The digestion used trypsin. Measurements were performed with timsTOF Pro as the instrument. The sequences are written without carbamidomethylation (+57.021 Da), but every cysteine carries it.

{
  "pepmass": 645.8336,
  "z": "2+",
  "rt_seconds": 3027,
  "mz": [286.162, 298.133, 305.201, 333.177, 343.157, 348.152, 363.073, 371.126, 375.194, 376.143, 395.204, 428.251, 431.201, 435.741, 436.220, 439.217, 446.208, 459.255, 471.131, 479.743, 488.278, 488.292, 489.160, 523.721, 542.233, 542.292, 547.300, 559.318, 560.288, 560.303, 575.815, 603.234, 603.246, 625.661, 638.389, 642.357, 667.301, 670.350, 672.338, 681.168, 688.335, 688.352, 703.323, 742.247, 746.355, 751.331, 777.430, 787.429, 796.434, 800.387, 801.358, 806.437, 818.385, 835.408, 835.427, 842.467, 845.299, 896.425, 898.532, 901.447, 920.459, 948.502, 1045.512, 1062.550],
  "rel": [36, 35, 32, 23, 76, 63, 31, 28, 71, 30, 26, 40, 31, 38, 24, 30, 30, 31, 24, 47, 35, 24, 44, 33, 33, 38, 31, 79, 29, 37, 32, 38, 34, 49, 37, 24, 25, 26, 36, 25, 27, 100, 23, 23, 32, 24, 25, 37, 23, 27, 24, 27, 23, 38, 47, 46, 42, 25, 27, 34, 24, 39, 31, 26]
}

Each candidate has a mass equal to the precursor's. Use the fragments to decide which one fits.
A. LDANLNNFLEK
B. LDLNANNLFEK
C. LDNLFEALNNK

C - LDNLFEALNNK.

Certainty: 99%
Interpreted peaks: 375.19: y3, 488.28: y4, 559.32: y5, 688.35: y6, 835.43: y7, 948.50: y8, 1062.55: y9, 343.16: b3, 542.29: y5-NH3, 670.35: y6-H2O, 818.39: y7-NH3, 1045.51: y9-NH3, 439.22: b4-NH3, 348.15: int FEA